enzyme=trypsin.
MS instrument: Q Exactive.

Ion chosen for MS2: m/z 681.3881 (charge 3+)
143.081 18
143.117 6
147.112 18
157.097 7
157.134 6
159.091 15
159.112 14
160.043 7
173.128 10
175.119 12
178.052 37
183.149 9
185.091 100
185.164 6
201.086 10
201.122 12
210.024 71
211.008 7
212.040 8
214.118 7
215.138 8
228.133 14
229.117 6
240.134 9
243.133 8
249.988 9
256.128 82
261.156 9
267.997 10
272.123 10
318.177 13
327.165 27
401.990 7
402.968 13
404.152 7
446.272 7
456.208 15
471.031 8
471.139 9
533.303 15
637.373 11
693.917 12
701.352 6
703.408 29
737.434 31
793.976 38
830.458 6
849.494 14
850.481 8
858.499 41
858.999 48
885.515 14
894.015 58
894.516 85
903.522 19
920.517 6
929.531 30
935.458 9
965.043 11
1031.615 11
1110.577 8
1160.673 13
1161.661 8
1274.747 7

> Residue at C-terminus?
Residue: lysine (K).

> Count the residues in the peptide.
The peptide is 20 residues long.

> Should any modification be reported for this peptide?
Yes, report acetylation on the N-terminus.

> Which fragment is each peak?
y1 at 147.112 | y2 at 261.156 | y3 at 318.177 | y4 at 446.272 | y5 at 533.303 | y7 at 703.408 | y9 at 903.522 | y10 at 1031.615 | y11 at 1160.673 | y12++ at 637.373 | y13++ at 693.917 | y14++ at 737.434 | y15++ at 793.976 | y16++ at 858.499 | y17++ at 894.015 | y18++ at 929.531 | y19++ at 965.043 | b2 at 185.091 | b3 at 256.128 | b4 at 327.165 | b5 at 456.208 | y9-H2O at 885.515 | y16-H2O++ at 849.494 | a2 at 157.097 | a3 at 228.133 | int AA at 143.081 | int LS-CO at 173.128 | int AE at 201.086 | int LS at 201.122 | int AAA at 214.118 | int EL-CO at 215.138 | int EL at 243.133 | int AAE at 272.123 | y16++ isotope at 858.999 | y17++ isotope at 894.516

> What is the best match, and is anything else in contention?
[Acetyl]-AAAAELSLLEKSLGLSKGNK 99%

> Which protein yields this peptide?
Eukaryotic translation elongation factor 1 epsilon-1 (EEF1E1, O43324, Homo sapiens), residues 2 to 21.

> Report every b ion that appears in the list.
b2, b3, b4 and b5.

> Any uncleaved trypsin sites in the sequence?
The missed-cleavage count is 2, with no cut after K11 and K17.

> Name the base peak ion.
The ion b2 accounts for m/z 185.091: the first 2 residues (AA), charge 1+.